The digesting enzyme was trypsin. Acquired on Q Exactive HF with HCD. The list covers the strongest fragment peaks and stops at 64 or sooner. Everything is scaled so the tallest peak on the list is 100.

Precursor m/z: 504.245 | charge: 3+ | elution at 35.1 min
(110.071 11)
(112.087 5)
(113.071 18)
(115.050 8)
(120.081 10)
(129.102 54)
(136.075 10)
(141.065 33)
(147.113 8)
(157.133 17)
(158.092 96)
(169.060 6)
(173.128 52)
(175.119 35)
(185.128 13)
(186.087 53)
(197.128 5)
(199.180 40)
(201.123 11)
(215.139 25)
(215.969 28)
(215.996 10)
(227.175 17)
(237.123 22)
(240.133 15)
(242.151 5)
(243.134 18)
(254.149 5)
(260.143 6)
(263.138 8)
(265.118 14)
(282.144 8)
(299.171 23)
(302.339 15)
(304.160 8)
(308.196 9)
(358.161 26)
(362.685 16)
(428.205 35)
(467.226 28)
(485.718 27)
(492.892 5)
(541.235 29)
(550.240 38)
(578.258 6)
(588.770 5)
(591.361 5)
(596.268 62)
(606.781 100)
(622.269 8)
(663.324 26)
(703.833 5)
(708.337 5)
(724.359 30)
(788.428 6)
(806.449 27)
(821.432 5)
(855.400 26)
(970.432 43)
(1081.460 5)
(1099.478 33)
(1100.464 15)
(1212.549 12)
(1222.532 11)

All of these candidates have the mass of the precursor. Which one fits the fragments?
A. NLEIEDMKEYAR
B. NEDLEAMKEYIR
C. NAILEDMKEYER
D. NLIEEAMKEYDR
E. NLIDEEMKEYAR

(C)
Matched b and y ions per candidate: 1 for A, 1 for B, 17 for C, 1 for D and 1 for E.

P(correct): 0.99
Interpreted peaks:
112.087: Imm-R-NH3
136.075: Imm-Y
157.133: int AI-CO
158.092: a2
169.060: b2-NH3
175.119: y1
185.128: int AI
186.087: b2
199.180: int IL-CO
215.139: int LE-CO
227.175: int IL
243.134: int LE
260.143: int MK
282.144: b3-NH3
299.171: b3
304.160: y2
358.161: int LED
362.685: y5²⁺
428.205: y6²⁺
467.226: y3
485.718: y7²⁺
541.235: y8-H2O²⁺
550.240: y8²⁺
578.258: y4-H2O
596.268: y4
606.781: y9²⁺
663.324: y10²⁺
724.359: y5
855.400: y6
970.432: y7
1081.460: y8-H2O
1099.478: y8
1212.549: y9